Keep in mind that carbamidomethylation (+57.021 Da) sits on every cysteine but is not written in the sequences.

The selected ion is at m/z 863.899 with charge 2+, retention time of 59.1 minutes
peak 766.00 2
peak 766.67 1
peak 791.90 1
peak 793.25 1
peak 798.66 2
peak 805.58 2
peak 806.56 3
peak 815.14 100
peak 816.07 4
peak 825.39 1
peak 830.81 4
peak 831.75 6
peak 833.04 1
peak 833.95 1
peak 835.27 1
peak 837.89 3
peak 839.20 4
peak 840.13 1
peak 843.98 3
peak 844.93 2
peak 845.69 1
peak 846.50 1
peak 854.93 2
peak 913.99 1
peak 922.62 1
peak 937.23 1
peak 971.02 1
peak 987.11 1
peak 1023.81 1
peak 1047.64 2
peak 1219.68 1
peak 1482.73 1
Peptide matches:
#1 RAIS[+79.9663]GDLTAEEELDK, probability 90%
Modifications: phosphorylation on S4
Bonds covered: 0 of 14
Protein: Voltage-dependent L-type calcium channel subunit alpha-1C (Cacna1c, Q01815)
Location: 1667-1681
Annotated peaks: 815.14 -> prec-H3PO4++, 854.93 -> prec-H2O++, 1482.73 -> b14-H3PO4

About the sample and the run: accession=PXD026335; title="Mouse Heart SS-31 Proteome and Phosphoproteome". The analysed material came from Mus musculus. Peptides were produced with trypsin as the protease. The fragments were produced by CID. Fragment tolerance: 0.5 m/z.